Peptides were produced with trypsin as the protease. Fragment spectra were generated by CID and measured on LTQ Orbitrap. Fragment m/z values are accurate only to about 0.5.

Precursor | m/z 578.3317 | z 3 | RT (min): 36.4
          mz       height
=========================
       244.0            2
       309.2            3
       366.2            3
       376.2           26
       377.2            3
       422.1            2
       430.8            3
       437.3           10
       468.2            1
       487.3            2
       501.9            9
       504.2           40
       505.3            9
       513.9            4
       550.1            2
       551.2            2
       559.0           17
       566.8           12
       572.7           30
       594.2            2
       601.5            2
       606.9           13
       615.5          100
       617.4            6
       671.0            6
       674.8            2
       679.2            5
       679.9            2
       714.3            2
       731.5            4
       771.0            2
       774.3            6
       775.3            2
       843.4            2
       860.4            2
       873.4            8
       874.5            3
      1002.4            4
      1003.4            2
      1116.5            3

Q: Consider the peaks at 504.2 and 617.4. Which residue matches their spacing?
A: The interval measures 113.2 and matches leucine or isoleucine (L/I), residue mass 113.1.

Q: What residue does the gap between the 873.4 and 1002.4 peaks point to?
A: The two peaks differ by 129.0; this matches glutamate (E), residue mass 129.0.

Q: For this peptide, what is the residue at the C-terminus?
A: K, lysine.

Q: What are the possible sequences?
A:
#1 (+229.16)-SLESQVENLQK(+229.16) (99%)

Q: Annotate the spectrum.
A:
376.2 y1
504.2 y2
617.4 y3
309.2 y3^2
731.5 y4
366.2 y4^2
860.4 y5
430.8 y5^2
774.3 b5
873.4 b6
437.3 b6^2
1002.4 b7
501.9 b7^2
1116.5 b8
559.0 b8^2
615.5 b9^2
679.2 b10^2
487.3 y2-NH3
843.4 y5-NH3
377.2 y1 M+1
505.3 y2 M+1
775.3 b5 M+1
874.5 b6 M+1
1003.4 b7 M+1

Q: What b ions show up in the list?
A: b5, b6, b7, b8, b9 and b10.

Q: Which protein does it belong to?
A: Nucleoprotein TPR (TPR, P12270), residues 1492 to 1502.

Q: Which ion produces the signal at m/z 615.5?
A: At m/z 615.5: b9^2, corresponding to the first 9 residues (SLESQVENL), charge 2+.

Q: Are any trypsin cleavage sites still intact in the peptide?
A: Zero.